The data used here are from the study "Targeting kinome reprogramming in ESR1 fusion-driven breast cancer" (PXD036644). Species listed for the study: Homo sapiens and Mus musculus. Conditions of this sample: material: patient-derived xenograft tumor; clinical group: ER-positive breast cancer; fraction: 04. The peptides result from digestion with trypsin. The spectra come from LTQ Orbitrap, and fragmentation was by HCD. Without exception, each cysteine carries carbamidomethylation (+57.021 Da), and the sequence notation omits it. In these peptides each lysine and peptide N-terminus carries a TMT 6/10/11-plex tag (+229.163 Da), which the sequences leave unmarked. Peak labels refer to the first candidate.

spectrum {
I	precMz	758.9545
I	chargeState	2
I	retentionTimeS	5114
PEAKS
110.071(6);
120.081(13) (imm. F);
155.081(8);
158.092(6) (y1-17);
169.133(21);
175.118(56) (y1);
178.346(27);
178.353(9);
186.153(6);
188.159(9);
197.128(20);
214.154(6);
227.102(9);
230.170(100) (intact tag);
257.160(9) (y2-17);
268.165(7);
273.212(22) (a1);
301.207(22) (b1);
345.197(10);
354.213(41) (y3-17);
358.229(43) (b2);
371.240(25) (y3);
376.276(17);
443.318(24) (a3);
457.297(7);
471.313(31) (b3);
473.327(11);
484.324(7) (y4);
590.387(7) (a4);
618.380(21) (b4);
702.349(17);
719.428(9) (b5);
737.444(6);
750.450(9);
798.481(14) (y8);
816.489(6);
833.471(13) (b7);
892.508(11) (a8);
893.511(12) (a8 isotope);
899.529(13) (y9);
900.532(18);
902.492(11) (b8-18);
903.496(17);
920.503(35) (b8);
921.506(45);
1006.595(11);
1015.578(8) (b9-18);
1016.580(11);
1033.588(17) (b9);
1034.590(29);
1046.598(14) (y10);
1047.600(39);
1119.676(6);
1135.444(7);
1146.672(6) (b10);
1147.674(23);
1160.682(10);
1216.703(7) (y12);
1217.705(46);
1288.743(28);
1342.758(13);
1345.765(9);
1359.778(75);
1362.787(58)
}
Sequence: AGIFTGGSLLPVR (prob. 99%)
Theoretical neutral mass: 1515.8976 Da; Error: -2.1 ppm; Explained intensity: 48%; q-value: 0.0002; From protein: Macrophage-expressed gene 1 protein (Mpeg1, A1L314); Taxon: Mus musculus; Neutral mass: 1515.894 Da; Order taken from the database: P11-V12